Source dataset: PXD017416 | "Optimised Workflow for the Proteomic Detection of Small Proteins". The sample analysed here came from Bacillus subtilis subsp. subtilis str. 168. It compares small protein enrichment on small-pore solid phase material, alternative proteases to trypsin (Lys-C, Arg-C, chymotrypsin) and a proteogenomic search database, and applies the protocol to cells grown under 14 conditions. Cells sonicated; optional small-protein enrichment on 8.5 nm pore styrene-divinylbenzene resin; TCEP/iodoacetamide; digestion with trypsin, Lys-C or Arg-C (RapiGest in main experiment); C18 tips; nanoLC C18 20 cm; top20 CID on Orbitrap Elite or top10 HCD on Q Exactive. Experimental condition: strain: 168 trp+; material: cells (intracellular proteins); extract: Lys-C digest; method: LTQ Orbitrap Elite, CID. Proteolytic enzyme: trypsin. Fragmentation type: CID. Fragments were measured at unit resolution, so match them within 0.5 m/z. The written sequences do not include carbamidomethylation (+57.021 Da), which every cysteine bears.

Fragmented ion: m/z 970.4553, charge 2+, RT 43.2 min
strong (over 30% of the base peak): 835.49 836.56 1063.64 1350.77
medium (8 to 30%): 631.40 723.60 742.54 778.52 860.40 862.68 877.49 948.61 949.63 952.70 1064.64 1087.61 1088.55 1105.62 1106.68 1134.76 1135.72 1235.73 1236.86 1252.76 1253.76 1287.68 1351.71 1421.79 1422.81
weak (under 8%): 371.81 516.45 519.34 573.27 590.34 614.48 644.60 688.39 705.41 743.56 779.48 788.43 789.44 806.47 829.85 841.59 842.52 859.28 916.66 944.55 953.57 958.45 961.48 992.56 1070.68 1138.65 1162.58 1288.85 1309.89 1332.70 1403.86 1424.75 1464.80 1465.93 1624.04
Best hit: unassigned
Precursor neutral mass: 1938.896 Da